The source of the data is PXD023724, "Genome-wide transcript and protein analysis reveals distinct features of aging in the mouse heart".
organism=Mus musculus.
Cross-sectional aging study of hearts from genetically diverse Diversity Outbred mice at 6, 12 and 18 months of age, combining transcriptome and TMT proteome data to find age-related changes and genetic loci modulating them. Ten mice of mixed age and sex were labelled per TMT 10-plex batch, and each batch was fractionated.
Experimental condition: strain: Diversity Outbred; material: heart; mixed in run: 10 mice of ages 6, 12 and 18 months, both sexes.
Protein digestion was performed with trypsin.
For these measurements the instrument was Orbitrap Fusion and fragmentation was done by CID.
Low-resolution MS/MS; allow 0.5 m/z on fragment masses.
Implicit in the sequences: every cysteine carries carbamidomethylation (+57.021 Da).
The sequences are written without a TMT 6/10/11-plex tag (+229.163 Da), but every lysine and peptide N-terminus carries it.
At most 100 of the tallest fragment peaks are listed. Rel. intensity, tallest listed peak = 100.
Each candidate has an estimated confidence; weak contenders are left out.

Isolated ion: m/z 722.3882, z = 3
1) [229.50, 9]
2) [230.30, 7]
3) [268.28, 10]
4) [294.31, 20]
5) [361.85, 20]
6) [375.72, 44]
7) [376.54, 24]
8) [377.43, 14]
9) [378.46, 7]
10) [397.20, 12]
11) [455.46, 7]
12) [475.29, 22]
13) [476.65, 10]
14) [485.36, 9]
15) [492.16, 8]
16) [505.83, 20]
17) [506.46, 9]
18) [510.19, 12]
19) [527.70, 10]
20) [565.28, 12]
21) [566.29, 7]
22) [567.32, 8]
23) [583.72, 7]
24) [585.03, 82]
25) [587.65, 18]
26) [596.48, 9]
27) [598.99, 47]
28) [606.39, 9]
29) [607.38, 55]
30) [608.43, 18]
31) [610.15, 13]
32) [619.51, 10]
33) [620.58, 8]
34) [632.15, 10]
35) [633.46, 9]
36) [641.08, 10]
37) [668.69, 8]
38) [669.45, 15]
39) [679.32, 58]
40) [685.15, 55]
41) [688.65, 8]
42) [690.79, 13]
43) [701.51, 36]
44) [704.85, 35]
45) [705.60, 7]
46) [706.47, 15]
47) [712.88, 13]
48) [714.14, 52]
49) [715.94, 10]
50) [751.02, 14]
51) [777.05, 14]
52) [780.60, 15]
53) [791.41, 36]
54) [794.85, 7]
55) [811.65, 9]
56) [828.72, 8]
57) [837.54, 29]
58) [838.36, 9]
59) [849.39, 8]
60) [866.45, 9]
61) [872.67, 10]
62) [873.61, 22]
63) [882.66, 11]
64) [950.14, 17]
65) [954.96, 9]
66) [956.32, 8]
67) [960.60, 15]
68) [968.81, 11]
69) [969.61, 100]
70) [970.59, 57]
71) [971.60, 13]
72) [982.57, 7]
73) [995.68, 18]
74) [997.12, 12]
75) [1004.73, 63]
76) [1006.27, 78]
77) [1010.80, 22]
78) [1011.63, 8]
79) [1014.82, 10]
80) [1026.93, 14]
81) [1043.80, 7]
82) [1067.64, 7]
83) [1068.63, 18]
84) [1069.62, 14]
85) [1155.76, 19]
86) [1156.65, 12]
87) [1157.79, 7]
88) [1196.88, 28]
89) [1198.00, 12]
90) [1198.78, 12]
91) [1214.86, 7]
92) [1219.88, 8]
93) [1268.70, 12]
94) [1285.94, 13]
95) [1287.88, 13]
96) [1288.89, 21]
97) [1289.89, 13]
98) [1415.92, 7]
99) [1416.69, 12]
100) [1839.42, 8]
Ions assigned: y3 +E[Cation:Na]NL at 397.20, y5 +PI at 607.38, y7 +HQ at 872.67, y8 +P at 969.61, y8++ at 485.36, y9 +W at 1155.76, y11 +PY at 1415.92, b1 +K at 587.65, b1++ at 294.31, b2++ +Y at 375.72, b4 +PY at 1010.80, b5 +W at 1196.88, b5++ at 598.99, b9++ at 828.72, b11++ +IE[Cation:Na] at 960.60, b11+++ at 641.08, y5 isotope at 608.43, y8 isotope at 970.59, b4 isotope at 1011.63, y9 isotope at 1156.65, b5 isotope at 1198.00
Candidates: {"KYPYWPHQPIENL + a sodium ion in place of a proton (+21.982 Da) (site open)": "90%"}
Protein match: ATP synthase peripheral stalk subunit d, mitochondrial (Atp5pd, Q9DCX2); Location: 149-161; Protein's organism: Mus musculus; Observed mass: 2164.143 Da